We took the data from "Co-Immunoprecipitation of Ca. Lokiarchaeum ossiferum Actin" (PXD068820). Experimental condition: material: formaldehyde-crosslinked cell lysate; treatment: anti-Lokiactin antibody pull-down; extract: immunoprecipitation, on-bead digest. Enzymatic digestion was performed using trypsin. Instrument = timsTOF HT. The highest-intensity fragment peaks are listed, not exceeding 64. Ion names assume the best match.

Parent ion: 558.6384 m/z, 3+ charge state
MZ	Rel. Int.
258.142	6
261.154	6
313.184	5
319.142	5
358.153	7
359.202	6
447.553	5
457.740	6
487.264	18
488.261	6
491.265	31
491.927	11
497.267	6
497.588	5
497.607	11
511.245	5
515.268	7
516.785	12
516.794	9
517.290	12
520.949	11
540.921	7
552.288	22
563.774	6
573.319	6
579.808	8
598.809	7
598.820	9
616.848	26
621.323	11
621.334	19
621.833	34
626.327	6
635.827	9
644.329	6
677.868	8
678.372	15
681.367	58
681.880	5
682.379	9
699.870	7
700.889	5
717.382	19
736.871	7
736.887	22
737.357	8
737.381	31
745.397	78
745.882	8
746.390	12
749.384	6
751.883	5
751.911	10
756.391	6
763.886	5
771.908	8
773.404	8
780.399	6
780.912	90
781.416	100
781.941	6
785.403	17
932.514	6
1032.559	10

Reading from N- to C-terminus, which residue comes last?
K, lysine.

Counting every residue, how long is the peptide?
It has 15 residues.

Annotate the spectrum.
y6 (717.382), y6(2+) (359.202), y9 (1032.559), y9(2+) (516.785), y10(2+) (573.319), y11(2+) (616.848), y12(2+) (681.367), y13(2+) (745.397), y13(3+) (497.267), y14(2+) (780.912), b3 (313.184), b13(2+) (699.870), y2-18 (258.142), y8-17(2+) (457.740), y13-17(2+) (736.887), y14-18(2+) (771.908), b5-18 (511.245), y9(2+) isotope (517.290), y14(2+) isotope (781.416)

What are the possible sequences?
{"IAQESLTTIGRLDEK": "near certain"}